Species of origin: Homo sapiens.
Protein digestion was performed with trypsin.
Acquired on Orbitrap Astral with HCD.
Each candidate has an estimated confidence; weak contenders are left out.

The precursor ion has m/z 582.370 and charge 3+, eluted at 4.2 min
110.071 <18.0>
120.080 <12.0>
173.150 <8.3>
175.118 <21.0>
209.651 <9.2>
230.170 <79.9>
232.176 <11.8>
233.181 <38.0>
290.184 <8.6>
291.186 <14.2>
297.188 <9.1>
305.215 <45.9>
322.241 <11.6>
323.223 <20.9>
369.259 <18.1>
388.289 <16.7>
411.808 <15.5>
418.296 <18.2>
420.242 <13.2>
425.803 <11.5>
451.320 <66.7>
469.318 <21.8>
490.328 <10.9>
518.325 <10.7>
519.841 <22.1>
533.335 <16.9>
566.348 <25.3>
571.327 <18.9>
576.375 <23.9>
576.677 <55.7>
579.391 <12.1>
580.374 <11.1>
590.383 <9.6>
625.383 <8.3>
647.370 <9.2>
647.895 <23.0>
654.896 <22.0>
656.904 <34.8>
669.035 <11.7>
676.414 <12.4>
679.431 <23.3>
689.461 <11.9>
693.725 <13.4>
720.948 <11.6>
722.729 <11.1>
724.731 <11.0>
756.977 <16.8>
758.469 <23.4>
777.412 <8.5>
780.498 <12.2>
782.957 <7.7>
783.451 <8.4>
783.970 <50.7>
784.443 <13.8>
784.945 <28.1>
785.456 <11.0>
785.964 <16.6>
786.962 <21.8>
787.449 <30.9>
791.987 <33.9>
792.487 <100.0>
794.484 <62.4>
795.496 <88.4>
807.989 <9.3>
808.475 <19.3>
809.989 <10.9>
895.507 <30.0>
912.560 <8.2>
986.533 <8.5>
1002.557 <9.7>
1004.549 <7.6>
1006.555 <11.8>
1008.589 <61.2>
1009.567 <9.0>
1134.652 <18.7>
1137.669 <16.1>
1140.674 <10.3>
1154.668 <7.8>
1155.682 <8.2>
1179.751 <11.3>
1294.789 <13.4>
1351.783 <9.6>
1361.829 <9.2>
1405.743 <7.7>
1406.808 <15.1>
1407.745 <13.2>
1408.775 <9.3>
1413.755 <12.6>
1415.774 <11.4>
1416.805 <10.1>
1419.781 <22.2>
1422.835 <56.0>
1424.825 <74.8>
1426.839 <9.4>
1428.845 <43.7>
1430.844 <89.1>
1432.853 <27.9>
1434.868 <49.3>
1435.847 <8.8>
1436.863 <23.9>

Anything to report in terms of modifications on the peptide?
Yes, a TMTpro tag on the N-terminus, a TMTpro tag on K1 and a TMTpro tag on K7.

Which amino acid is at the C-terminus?
K, lysine.

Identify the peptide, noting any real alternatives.
[+304.2071]-K[+304.2071]ISELDK[+304.2071], 0.95

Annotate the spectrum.
451.320	y1
1008.589	y6
305.215	intact tag
895.507	y5
566.348	y2
679.431	y3
647.895	b6++
469.318	b3++
808.475	y4
369.259	b1++
1294.789	b6
425.803	b2++
1179.751	b5
590.383	b5++